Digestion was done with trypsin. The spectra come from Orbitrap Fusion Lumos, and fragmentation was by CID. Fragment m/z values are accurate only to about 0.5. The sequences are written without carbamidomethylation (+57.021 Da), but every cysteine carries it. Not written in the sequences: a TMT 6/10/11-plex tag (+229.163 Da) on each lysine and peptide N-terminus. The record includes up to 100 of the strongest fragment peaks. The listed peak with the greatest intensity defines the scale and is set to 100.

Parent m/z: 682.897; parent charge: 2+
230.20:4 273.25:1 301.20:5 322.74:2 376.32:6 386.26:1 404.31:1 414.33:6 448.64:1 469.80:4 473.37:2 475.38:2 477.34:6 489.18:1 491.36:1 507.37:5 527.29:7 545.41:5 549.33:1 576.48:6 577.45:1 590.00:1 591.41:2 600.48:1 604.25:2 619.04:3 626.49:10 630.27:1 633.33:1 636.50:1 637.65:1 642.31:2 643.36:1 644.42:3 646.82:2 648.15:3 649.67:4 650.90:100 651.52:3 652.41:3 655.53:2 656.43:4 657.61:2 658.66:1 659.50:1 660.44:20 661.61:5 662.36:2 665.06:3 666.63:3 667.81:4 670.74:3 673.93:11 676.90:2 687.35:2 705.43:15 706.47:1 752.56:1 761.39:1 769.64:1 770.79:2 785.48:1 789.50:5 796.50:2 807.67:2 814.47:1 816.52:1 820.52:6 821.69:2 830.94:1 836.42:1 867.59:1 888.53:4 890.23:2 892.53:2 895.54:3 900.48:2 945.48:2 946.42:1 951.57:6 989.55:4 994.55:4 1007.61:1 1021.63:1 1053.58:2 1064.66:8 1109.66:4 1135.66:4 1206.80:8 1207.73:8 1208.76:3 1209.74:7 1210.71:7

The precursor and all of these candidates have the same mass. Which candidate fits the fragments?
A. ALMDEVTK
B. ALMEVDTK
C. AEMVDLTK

Answer: A, ALMDEVTK. Looking at matched b and y ions, we get 14 for A, 11 for B and 9 for C.

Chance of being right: 0.99
Annotated peaks: 660.44 is b4; 705.43 is y4; 673.93 is precursor-H2O^2+; 1064.66 is y7; 527.29 is b3-H2O; 477.34 is y2; 951.57 is y6; 820.52 is y5; 376.32 is y1; 576.48 is y3; 414.33 is b2; 789.50 is b5; 301.20 is b1; 545.41 is b3; 661.61 is b4 13C; 888.53 is b6; 989.55 is b7; 821.69 is y5 13C; 706.47 is y4 13C; 577.45 is y3 13C